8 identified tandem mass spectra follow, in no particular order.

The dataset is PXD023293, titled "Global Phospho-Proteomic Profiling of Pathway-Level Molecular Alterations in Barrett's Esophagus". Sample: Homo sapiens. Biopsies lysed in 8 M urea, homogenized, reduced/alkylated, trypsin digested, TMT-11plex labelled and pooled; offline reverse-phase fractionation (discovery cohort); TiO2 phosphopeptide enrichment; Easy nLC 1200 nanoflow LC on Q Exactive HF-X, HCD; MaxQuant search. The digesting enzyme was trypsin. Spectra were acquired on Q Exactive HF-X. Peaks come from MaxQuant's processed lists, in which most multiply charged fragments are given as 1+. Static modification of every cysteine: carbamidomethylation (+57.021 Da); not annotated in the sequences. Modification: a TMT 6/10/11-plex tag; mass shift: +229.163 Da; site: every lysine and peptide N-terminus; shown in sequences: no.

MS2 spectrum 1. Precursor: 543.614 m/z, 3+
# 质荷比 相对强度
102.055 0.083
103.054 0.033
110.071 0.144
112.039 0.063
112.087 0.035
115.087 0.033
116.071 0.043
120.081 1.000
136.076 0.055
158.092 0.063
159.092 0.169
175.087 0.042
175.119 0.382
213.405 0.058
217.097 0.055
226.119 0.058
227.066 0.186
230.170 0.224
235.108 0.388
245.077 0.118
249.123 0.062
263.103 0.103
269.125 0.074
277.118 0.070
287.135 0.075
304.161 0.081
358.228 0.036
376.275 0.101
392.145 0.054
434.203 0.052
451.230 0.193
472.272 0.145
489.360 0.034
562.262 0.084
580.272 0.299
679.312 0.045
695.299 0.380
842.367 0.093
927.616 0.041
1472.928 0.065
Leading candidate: QNPFWWTHQR (0.90)
Modified residues: only the fixed ones
Peaks accounted for:
y1	175.119
b1	358.228
b2	472.272
y1-NH3	158.092
immonium H	110.071
immonium R-NH3	112.087
immonium F	120.081
immonium W	159.092
whole tag	230.170

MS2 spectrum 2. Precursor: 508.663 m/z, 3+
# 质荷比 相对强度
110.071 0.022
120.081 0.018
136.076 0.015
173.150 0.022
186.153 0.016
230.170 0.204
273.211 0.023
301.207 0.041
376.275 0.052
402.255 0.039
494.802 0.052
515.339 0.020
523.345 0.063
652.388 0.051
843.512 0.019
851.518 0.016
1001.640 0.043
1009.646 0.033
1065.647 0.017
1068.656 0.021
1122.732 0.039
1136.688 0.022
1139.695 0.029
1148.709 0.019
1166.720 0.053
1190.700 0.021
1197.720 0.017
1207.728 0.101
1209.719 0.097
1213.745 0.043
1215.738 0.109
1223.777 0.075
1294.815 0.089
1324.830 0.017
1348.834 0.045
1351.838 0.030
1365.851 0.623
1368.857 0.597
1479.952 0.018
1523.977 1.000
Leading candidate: ATLKEFK (0.90)
Modified residues: only the fixed ones
Peaks accounted for:
y1	376.275
y2	523.345
y3	652.388
y4	1009.646
y5	1122.732
y6	1223.777
b1	301.207
b2	402.255
b3	515.339
b5	1001.640
b6	1148.709
a1	273.211
prec	1523.977
immonium F	120.081
whole tag	230.170

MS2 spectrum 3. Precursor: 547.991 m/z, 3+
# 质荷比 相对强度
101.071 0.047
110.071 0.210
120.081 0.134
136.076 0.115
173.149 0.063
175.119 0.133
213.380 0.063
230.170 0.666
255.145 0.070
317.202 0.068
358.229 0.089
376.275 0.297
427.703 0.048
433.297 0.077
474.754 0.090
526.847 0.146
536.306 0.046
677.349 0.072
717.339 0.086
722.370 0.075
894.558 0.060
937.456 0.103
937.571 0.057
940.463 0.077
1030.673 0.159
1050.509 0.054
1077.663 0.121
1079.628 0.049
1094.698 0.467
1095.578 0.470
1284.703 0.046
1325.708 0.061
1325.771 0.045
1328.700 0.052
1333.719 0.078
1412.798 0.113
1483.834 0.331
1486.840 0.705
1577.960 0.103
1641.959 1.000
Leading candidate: SFVKGECK (0.90)
Modified residues: only the fixed ones
Peaks accounted for:
y1	376.275
y2	536.306
y4	722.370
y5	1079.628
y7	1325.771
b1	317.202
prec	1641.959
immonium F	120.081
whole tag	230.170

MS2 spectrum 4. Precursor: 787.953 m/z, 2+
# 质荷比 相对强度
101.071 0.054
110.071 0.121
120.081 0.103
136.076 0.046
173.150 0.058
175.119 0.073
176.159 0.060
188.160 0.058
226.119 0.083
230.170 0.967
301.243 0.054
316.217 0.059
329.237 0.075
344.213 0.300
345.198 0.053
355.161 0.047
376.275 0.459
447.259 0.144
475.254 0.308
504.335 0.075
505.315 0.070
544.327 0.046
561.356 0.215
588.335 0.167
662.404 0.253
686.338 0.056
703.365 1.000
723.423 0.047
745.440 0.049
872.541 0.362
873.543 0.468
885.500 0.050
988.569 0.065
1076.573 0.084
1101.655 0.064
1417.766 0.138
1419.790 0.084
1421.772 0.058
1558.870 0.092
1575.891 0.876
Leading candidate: NMLDPITGQK (0.99)
Modified residues: only the fixed ones
Peaks accounted for:
y1	376.275
y2	504.335
y3	561.356
y4	662.404
y6	872.541
b1	344.213
b2	475.254
b3	588.335
b4	703.365
y3-NH3	544.327
b4-NH3	686.338
a1	316.217
a2	447.259
immonium Q	101.071
whole tag	230.170

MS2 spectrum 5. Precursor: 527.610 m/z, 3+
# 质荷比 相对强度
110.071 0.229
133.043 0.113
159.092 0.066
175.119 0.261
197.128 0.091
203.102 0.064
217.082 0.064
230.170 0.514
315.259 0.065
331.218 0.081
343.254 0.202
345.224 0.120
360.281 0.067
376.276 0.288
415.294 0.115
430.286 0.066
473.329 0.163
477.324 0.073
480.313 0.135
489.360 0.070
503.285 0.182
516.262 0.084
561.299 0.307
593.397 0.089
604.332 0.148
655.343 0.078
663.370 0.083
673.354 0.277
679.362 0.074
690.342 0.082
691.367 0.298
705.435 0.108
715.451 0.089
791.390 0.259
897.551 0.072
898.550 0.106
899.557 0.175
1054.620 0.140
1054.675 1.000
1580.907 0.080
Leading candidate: LCTSVTESEVAR (0.99)
Modified residues: only the fixed ones
Peaks accounted for:
y1	175.119
y3	345.224
y5	561.299
y6	690.342
y7	791.390
b1	343.254
b2	503.285
b3	604.332
b4	691.367
b4-H2O	673.354
a1	315.259
a4	663.370
immonium C(cam)	133.043
whole tag	230.170

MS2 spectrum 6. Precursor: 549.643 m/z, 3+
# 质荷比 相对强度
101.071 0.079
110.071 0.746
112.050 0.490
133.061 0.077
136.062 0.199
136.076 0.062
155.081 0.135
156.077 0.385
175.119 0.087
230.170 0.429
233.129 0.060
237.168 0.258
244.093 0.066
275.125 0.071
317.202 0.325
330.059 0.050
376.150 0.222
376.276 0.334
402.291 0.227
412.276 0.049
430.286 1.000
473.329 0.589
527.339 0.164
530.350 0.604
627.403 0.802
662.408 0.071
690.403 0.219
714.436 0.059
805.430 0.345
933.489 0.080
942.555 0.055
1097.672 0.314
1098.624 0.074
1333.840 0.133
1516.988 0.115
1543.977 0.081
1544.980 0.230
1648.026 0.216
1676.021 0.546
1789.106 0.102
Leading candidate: SIPYDQSPGPK (0.99)
Modified residues: only the fixed ones
Peaks accounted for:
y1	376.276
y2	473.329
y2^2	237.168
y3	530.350
y4	627.403
y5	714.436
b1	317.202
b2	430.286
b3	527.339
b4	690.403
b5	805.430
b6	933.489
b2-H2O	412.276
a2	402.291
a4	662.408
internal PG	155.081
internal DQ	244.093
internal PYD	376.150
immonium Q	101.071
immonium Y	136.076
whole tag	230.170

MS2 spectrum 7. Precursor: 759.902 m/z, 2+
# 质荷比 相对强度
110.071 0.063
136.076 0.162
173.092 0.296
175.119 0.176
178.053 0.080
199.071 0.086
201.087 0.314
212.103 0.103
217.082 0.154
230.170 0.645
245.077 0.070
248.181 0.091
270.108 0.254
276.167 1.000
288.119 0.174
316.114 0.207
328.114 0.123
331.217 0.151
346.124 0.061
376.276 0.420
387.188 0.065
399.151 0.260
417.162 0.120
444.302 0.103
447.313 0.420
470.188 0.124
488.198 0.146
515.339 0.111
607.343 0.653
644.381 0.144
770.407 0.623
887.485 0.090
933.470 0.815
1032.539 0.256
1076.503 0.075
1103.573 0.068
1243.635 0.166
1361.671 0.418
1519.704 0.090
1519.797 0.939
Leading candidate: TLAEQNLEDTR (0.99)
Modified residues: only the fixed ones
Peaks accounted for:
y1	175.119
y2	276.167
b1	331.217
b2	444.302
b3	515.339
b4	644.381
b9	1243.635
whole tag	230.170

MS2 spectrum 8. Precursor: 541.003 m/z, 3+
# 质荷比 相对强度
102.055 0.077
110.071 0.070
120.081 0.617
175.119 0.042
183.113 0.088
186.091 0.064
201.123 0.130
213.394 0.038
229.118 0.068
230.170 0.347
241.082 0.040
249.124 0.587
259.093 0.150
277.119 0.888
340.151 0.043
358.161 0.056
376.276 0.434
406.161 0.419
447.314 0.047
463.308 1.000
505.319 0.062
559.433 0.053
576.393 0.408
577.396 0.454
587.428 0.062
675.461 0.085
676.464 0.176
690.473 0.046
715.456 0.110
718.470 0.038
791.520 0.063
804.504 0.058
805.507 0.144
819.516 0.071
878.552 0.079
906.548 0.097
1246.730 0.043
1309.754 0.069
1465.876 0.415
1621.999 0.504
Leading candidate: KMTSPLEK (0.90)
Modified residues: only the fixed ones
Peaks accounted for:
y1	376.276
y2	505.319
y4	715.456
b1	587.428
b2	718.470
b3	819.516
b4	906.548
a1	559.433
a2	690.473
a3	791.520
a4	878.552
immonium E	102.055
whole tag	230.170